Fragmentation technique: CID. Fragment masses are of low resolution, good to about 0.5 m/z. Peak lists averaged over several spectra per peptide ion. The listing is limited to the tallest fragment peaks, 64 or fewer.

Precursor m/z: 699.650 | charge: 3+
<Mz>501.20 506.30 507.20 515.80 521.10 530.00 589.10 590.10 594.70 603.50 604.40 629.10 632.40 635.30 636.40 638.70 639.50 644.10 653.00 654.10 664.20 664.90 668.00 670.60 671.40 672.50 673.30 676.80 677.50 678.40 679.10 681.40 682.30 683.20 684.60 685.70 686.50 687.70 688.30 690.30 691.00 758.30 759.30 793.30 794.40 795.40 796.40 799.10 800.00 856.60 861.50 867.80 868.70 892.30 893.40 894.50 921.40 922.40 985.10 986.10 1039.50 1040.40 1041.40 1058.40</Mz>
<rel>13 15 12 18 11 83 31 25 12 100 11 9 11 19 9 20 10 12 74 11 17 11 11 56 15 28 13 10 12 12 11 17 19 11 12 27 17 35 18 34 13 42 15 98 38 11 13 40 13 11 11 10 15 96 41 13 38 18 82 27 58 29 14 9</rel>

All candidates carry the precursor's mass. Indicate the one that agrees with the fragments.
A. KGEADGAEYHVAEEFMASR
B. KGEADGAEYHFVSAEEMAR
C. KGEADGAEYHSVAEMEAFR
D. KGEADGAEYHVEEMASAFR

B
Matches (b and y ions) = 14 for A, 19 for B, 14 for C and 15 for D.

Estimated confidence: 0.99
Assigned peaks: 501.20 = b5, 506.30 = y4, 530.00 = b10^2+, 589.10 = y10^2+, 603.50 = b11^2+, 635.30 = y5, 636.40 = y5 isotope, 653.00 = b12^2+, 670.60 = y11^2+, 688.30 = y6-H2O, 758.30 = b8, 759.30 = b8 isotope, 793.30 = y7, 794.40 = y7 isotope, 796.40 = b15^2+, 799.10 = y14^2+, 856.60 = y15^2+, 892.30 = y8 or y16^2+, 921.40 = b9, 922.40 = b9 isotope, 985.10 = y18^2+, 1039.50 = y9, 1040.40 = y9 isotope, 1058.40 = b10